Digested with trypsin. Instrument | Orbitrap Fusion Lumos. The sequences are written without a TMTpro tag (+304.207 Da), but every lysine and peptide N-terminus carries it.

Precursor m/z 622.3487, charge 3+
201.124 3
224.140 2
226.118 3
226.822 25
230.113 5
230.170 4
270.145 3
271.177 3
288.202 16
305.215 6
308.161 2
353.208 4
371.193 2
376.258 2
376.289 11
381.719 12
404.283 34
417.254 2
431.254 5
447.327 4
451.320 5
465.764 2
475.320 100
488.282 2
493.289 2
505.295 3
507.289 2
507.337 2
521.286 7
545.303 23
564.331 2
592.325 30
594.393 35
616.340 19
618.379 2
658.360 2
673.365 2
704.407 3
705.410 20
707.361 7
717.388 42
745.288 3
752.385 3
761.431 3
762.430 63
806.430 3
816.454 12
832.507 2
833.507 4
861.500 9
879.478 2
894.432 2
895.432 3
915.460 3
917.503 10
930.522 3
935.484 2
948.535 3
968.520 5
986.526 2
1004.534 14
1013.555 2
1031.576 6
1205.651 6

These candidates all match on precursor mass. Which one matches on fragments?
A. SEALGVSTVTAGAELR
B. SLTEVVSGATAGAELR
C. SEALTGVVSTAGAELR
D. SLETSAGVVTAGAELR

A, i.e. SEALGVSTVTAGAELR. Matching b and y ions: 14 for A, 5 for B, 8 for C and 6 for D.

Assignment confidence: very strong
Peak assignments:
288.20: y2 +LR
488.28: y4 +AE
545.30: y5 +G
616.34: y6 +A
717.39: y7 +T
816.45: y8 +V
917.50: y9 +T
1004.53: y10 +S
521.29: b2 +SE
592.33: b3 +A
705.41: b4 +L
762.43: b5 +G
861.50: b6 +V
948.54: b7 +S
271.18: y2-NH3
986.53: y10-H2O
930.52: b7-H2O
1031.58: b8-H2O
493.29: a2
564.33: a3
833.51: a6
201.12: int TV
230.11: int TAG
371.19: int EALG
305.22: whole tag